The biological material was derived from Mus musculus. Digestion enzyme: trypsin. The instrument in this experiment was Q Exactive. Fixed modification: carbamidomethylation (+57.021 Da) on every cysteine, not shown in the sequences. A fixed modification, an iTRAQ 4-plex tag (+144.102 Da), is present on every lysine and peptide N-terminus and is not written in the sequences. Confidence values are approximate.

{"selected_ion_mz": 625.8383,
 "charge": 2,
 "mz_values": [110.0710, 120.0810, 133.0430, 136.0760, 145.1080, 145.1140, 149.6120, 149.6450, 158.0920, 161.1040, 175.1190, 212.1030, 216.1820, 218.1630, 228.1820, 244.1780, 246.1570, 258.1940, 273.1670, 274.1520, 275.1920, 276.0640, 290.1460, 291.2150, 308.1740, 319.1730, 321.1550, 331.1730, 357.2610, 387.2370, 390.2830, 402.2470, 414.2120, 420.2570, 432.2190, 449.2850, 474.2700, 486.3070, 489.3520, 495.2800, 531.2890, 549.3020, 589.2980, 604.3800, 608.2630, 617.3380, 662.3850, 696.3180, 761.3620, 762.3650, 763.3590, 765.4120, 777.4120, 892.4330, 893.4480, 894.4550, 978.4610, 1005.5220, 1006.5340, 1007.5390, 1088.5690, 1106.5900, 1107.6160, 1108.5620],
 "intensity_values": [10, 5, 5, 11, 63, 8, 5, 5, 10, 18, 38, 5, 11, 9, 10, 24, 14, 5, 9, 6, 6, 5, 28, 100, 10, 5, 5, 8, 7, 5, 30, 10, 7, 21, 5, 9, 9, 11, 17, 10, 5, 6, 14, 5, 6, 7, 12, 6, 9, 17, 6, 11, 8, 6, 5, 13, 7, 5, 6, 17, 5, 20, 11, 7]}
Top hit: TIDDLEEK
Confidence: 99%
Modifications: only the fixed ones | Explained intensity: 36% | Bond coverage: 7 of 7 | Source protein: Tropomyosin alpha-4 chain (Tpm4, Q6IRU2) | Observed mass: 1249.662 Da | Order taken from the database: none
Matched peaks:
  291.2150 y1+
  145.1080 whole tag
  420.2570 y2+
  246.1570 b1+
  589.2980 b4+
  662.3850 y4+
  402.2470 y2-H2O+
  218.1630 a1+
  474.2700 b3+
  777.4120 y5+
  892.4330 y6+
  549.3020 y3+
  1005.5220 y7+
  531.2890 y3-H2O+